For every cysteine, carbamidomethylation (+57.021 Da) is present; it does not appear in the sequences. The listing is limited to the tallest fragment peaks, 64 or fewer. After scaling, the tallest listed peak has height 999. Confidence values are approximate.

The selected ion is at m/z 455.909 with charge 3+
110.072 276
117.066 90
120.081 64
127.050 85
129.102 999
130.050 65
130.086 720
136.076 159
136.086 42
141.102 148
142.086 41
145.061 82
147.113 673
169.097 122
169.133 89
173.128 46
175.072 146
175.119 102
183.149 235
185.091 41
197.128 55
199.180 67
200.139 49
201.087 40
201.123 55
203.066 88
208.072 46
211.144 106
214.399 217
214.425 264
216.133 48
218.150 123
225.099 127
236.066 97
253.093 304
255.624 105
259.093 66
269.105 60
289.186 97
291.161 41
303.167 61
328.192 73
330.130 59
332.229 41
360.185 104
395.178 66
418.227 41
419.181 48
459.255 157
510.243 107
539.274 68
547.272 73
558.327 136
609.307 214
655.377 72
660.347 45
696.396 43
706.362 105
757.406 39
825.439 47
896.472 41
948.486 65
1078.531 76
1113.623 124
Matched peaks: 147.113: y1, 218.150: y2, 289.186: y3, 418.227: y4, 547.272: y5, 660.347: y6, 757.406: y7, 1113.623: y10, 253.093: b2, 127.050: b2++, 510.243: b4, 255.624: b4++, 609.307: b5, 706.362: b6, 948.486: b8, 539.274: b9++, 129.102: y1-H2O, 130.086: y1-NH3, 200.139: y2-H2O, 201.123: y2-NH3, 225.099: a2, 169.133: internal-VP-CO, 183.149: internal-PI-CO, 197.128: internal-VP, 201.087: internal-EA, 211.144: internal-PI, 259.093: internal-EE, 330.130: internal-EEA, 110.072: Imm-H
Best match: DHTRVPIEEAAK, very strong
Mods: none; Molecular formula: C58H96N18O20; Calculated mass: 1364.7048 Da; Explained intensity: 63%; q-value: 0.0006; Protein: E3 ubiquitin-protein ligase TRIM21 (Trim21, Q62191); Organism: Mus musculus; Observed mass: 1364.705 Da; Order taken from the database: D1-H2, T3-R4

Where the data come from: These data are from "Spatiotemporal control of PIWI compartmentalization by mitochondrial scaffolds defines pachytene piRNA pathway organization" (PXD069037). The sample derives from Mus musculus. Sample details: material: testis; genotype: wild type; time: adult; extract: immunoprecipitate. Cleavage enzyme: trypsin. The data come from Q Exactive. Fragments with a clear isotope pattern were recalculated as singly charged ions.